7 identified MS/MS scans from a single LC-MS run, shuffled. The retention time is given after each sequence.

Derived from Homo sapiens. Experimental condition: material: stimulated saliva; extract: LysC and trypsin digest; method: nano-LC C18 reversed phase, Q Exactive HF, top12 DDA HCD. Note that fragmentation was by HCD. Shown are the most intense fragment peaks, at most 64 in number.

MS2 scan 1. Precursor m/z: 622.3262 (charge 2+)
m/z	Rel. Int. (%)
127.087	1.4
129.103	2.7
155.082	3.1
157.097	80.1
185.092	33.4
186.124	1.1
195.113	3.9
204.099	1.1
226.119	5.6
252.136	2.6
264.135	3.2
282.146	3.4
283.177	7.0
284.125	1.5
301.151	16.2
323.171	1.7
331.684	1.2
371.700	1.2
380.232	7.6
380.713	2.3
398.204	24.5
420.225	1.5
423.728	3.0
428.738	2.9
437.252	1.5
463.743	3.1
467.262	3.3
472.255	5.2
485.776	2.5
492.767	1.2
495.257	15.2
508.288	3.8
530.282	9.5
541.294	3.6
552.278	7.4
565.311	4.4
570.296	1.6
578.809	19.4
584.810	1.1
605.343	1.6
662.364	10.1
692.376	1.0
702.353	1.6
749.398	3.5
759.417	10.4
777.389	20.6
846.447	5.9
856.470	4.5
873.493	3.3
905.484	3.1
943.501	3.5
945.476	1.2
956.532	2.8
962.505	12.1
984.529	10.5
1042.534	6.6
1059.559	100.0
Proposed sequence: SPPGKPQGPPPQG, 99%
Fragment annotation:
127.087 → PG-CO internal
155.082 → PG internal
157.097 → a2
185.092 → b2
186.124 → GK internal
195.113 → PP internal
204.099 → y2
226.119 → PQ internal
252.136 → PPG internal
264.135 → b3-H2O
282.146 → b3
283.177 → PGK internal
284.125 → y3-NH3
301.151 → y3
323.171 → PPQ internal
380.232 → PPGK internal
398.204 → y4
420.225 → PPPQ internal
423.728 → b9++
463.743 → b10-NH3++
467.262 → b5
472.255 → b10++
495.257 → y5
508.288 → PGKPQ internal
530.282 → y11++
552.278 → y6
565.311 → PGKPQG internal
570.296 → y12-NH3++
578.809 → y12++
584.810 → b12++
605.343 → PPGKPQ internal
692.376 → b7
749.398 → b8
777.389 → y8
846.447 → b9
905.484 → y9
943.501 → b10
945.476 → y10-NH3
962.505 → y10
1042.534 → y11-NH3
1059.559 → y11
Elution time: 34.7 minutes

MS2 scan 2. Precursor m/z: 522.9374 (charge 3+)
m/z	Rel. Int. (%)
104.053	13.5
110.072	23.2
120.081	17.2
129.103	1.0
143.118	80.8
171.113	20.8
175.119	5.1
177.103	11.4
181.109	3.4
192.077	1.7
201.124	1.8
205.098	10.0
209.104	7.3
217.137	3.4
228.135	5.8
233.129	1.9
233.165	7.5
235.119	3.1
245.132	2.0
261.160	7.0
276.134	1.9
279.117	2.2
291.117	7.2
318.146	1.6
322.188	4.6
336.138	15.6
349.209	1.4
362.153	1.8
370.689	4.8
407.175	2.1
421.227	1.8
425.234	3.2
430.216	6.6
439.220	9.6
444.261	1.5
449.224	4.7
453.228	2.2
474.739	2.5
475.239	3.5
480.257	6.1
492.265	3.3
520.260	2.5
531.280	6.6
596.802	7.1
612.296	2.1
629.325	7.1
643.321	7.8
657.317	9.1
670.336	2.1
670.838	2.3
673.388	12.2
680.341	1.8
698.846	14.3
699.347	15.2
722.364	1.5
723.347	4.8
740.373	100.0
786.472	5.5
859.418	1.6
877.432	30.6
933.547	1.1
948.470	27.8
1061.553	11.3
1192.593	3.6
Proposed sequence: AVGFMLAHPYGFTR, 99%
Fragment annotation:
104.053 → imm M
110.072 → imm H
120.081 → imm F
143.118 → a2
171.113 → b2
175.119 → y1
177.103 → GF-CO internal
181.109 → AH-CO internal
205.098 → GF internal
209.104 → AH internal
217.137 → ML-CO internal
228.135 → b3
235.119 → HP internal
245.132 → ML internal
279.117 → FM internal
318.146 → PYG internal
322.188 → LAH internal
336.138 → GFM internal
370.689 → y6++
430.216 → y7-H2O++
439.220 → y7++
449.224 → GFML internal
453.228 → MLAH internal
474.739 → y8++
480.257 → y4
531.280 → y9++
596.802 → y10++
643.321 → y5
670.336 → y11++
670.838 → y11++ isotope
698.846 → y12++
699.347 → y12++ isotope
722.364 → y6-H2O
723.347 → y6-NH3
740.373 → y6
859.418 → y7-H2O
877.432 → y7
948.470 → y8
1061.553 → y9
1192.593 → y10
Looks chimeric with: LFIPNITTK (2+, m/z 523.82): b2 261.160, y3 349.209, y6 673.388, y7 786.472, y8 933.547
Elution time: 121.7 minutes

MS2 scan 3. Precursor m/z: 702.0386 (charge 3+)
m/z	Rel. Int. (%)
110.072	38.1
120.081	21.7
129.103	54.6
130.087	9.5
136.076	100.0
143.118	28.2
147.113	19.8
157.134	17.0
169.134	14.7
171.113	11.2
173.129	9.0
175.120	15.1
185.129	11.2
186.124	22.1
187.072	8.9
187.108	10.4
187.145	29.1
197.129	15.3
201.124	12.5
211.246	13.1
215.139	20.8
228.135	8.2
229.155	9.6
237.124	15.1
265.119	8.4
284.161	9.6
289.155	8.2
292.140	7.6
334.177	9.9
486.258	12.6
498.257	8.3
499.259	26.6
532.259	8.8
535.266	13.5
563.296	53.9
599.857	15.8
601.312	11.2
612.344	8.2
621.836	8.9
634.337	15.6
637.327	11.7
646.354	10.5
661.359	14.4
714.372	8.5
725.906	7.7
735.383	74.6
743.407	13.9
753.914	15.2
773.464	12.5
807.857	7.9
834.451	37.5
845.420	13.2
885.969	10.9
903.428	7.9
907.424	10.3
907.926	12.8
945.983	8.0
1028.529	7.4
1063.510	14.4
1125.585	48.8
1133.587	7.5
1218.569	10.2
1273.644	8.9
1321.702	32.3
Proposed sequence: GLYTYGKPVPGHVTVSIC[Carbamidomethyl]R, 99%
Fragment annotation:
110.072 → imm H
136.076 → imm Y
143.118 → a2
169.134 → PV-CO internal
171.113 → b2
173.129 → VT-CO internal
175.120 → y1
186.124 → GK internal
187.108 → VS internal
197.129 → PV internal
201.124 → VT internal
237.124 → YT-CO internal
265.119 → YT internal
292.140 → PGH internal
334.177 → b3
486.258 → y8++
535.266 → y4
563.296 → y10++
634.337 → y5
661.359 → y12++
735.383 → y6
753.914 → y14++
834.451 → y7
885.969 → y16++
1028.529 → y9
1125.585 → y10
1321.702 → y12
Elution time: 91.3 minutes

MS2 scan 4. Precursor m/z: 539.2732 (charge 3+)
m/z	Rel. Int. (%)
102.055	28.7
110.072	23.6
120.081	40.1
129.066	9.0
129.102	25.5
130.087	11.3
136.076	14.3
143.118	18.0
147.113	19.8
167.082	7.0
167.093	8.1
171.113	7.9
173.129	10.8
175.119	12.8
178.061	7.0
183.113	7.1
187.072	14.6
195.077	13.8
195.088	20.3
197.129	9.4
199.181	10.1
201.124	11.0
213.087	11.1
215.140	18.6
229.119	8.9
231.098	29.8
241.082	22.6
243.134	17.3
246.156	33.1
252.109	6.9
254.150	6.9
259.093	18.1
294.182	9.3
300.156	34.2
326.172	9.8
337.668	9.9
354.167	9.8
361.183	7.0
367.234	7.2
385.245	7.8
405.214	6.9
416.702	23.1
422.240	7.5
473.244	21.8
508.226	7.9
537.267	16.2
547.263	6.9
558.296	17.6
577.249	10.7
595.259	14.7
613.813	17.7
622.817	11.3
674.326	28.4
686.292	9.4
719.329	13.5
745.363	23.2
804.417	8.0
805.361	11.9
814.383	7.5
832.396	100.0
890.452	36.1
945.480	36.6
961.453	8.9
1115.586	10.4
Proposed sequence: EEIEGLISAHDQFK, 99%
Fragment annotation:
102.055 → a1
110.072 → imm H
120.081 → imm F
129.102 → y1-H2O
130.087 → y1-NH3
143.118 → GL-CO internal
147.113 → y1
171.113 → GL internal
173.129 → IS-CO internal
183.113 → IS-H2O internal
187.072 → EG internal
201.124 → IS internal
215.140 → EI-CO internal
231.098 → a2
241.082 → b2-H2O
243.134 → EI internal
259.093 → b2
294.182 → y2
300.156 → IEG internal
337.668 → y5++
354.167 → b3-H2O
385.245 → LISA internal
405.214 → y3-NH3
416.702 → y7++
422.240 → y3
473.244 → y8++
537.267 → y4
558.296 → y10++
613.813 → y11-H2O++
622.817 → y11++
674.326 → y5
745.363 → y6
814.383 → y7-H2O
832.396 → y7
945.480 → y8
1115.586 → y10
Elution time: 105.8 minutes

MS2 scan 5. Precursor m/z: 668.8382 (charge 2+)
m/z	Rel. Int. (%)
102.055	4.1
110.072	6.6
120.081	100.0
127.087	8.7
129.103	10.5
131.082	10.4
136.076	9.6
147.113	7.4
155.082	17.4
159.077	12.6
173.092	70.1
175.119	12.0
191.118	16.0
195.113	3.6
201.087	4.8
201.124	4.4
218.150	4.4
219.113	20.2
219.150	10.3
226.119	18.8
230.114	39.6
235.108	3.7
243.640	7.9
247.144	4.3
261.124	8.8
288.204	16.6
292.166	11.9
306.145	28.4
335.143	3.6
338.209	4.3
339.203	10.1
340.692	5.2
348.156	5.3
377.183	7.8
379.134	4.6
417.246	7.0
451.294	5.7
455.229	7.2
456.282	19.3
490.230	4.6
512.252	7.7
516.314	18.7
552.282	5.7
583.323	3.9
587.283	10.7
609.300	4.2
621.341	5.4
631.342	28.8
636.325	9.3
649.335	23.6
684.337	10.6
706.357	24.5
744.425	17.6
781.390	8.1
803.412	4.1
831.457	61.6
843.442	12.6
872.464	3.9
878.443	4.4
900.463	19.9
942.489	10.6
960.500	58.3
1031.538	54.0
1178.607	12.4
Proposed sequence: SAFAESIDVELR, 90%
Fragment annotation:
102.055 → imm E
120.081 → imm F
131.082 → a2
159.077 → b2
173.092 → AE-CO internal
175.119 → y1
191.118 → AF-CO internal
201.087 → AE internal
201.124 → SI internal
219.113 → AF internal
288.204 → y2
306.145 → b3
348.156 → FAE internal
377.183 → b4
417.246 → y3
516.314 → y4
631.342 → y5
744.425 → y6
831.457 → y7
942.489 → y8-H2O
960.500 → y8
1031.538 → y9
1178.607 → y10
Elution time: 119.3 minutes

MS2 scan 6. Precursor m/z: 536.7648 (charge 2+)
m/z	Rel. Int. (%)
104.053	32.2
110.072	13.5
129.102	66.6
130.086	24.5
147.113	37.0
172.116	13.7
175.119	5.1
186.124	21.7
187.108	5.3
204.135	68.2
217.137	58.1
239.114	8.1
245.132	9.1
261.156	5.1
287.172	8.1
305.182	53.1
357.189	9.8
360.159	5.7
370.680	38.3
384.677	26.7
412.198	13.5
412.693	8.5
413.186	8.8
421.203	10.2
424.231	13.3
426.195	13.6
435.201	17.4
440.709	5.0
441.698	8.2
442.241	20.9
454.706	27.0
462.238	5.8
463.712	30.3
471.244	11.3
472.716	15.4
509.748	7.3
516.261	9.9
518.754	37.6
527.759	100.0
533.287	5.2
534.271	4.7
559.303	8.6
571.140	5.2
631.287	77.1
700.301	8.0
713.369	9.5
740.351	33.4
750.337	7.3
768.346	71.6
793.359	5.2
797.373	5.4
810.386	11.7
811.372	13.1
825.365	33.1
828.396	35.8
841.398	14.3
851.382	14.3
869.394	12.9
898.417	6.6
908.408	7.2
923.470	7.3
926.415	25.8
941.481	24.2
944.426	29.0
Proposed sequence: MLDRDHTGK, 99%
Fragment annotation:
104.053 → imm M
110.072 → imm H
129.102 → y1-H2O
130.086 → y1-NH3
147.113 → y1
186.124 → y2-H2O
187.108 → y2-NH3
204.135 → y2
217.137 → a2
239.114 → HT internal
245.132 → b2
287.172 → y3-H2O
305.182 → y3
357.189 → y6++
360.159 → b3
384.677 → b6++
424.231 → y4-H2O
426.195 → b7-H2O++
435.201 → b7++
442.241 → y4
454.706 → b8-H2O++
462.238 → y8-H2O++
463.712 → b8++
471.244 → y8++
516.261 → b4
527.759 → precursor-H2O++
631.287 → b5
713.369 → y6
740.351 → a6
750.337 → b6-H2O
768.346 → b6
810.386 → y7-H2O
811.372 → y7-NH3
828.396 → y7
841.398 → a7
851.382 → b7-H2O
869.394 → b7
898.417 → a8
908.408 → b8-H2O
923.470 → y8-H2O
926.415 → b8
941.481 → y8
Elution time: 16.0 minutes

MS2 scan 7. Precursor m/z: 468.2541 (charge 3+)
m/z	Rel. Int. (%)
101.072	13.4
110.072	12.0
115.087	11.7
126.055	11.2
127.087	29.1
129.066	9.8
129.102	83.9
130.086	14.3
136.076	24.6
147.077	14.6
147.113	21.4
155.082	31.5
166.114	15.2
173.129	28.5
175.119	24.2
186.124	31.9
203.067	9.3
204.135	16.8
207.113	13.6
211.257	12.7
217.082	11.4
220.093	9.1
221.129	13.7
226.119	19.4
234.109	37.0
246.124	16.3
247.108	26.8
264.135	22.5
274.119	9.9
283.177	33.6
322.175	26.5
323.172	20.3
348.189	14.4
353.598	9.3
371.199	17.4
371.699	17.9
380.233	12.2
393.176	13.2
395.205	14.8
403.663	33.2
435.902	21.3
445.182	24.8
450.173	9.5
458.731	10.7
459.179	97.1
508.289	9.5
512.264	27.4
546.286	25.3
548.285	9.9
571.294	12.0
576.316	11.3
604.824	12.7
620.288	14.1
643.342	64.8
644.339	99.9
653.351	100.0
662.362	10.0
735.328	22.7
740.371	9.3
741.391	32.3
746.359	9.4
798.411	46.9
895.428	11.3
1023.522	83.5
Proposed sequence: PPGKPQGPPAQGGSK, 98%
Fragment annotation:
101.072 → imm Q
129.102 → y1-H2O
130.086 → y1-NH3
147.113 → y1
283.177 → PGK internal
323.172 → b7-NH3++
348.189 → y4
371.199 → y8++
371.699 → b8-NH3++
380.233 → b4
435.902 → y14+++
508.289 → PGKPQ internal
512.264 → y11++
548.285 → b12-NH3++
576.316 → y12++
604.824 → y13++
644.339 → y7
653.351 → y14++
662.362 → b7
741.391 → y8
798.411 → y9
1023.522 → y11
Elution time: 23.5 minutes